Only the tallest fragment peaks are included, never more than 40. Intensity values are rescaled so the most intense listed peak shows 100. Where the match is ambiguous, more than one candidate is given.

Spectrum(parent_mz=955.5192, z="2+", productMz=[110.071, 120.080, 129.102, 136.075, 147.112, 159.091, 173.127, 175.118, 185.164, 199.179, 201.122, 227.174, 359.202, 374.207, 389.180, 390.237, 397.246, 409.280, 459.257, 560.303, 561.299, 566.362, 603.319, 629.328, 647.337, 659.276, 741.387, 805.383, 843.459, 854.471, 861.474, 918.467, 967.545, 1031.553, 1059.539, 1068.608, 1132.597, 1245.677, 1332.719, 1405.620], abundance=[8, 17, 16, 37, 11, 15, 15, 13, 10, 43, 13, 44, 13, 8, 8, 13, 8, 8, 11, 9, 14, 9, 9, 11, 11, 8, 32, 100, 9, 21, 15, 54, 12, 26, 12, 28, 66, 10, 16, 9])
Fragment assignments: 805.383 y7 | 1132.597 y10 | 918.467 y8 | 227.174 b2 | 199.179 a2 | 136.075 immonium Y | 741.387 y7-CH4SO | 1031.553 y9 | 854.471 y8-CH4SO | 1332.719 y12 | 129.102 y1-H2O | 173.127 internal SI-CO | 861.474 b8-H2O | 561.299 y5 | 201.122 internal SI | 390.237 b3 | 459.257 b4-H2O | 147.112 y1 | 647.337 b6-H2O | 1245.677 y11 | 560.303 b5-H2O | 659.276 internal PM(ox)SNNV
Top candidate: LIYSTSITLLPM(ox)SNNVK [99%]
Mods: oxidation on M12
Molecular formula: C85H144N20O27S
Monoisotopic mass: 1909.0231 Da
Intensity explained: 74%
Bond coverage: 10 of 16
Organism: Homo sapiens

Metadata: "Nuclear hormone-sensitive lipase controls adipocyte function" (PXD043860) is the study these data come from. The sample comes from Homo sapiens. The peptides come from proteins digested with trypsin. Recorded on Q Exactive. Fragment peaks have been charge-reduced to 1+ wherever their charge could be determined.